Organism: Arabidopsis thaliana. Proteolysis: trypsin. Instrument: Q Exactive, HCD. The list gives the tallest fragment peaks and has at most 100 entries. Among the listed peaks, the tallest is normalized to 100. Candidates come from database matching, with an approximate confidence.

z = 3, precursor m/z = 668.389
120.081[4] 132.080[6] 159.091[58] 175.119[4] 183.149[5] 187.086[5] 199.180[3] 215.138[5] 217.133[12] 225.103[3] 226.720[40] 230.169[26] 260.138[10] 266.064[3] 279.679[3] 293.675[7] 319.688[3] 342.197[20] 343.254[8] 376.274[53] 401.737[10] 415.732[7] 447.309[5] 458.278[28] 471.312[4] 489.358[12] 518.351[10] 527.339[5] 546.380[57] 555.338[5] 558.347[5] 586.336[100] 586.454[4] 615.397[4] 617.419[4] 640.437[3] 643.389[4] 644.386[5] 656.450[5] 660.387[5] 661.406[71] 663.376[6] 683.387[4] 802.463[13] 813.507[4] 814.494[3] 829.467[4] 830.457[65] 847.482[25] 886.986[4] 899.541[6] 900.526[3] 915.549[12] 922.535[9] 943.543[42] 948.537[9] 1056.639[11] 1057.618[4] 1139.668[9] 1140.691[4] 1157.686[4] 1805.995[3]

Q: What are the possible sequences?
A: (tmt)-LDQPFLLTWNGIK(tmt) (very likely, 90%)

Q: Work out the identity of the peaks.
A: 586.336 = b3, 830.457 = b5, 159.091 = immonium W, 546.380 = y3, 376.274 = y1, 943.543 = b6, 458.278 = b2, 230.169 = tag ion, 802.463 = a5, 915.549 = a6, 489.358 = y2, 1056.639 = b7, 1139.668 = b8-H2O, 343.254 = b1, 558.347 = a3, 215.138 = int(LT), 683.387 = b4, 1157.686 = b8, 643.389 = y4-NH3, 829.467 = y5-NH3, 120.081 = immonium F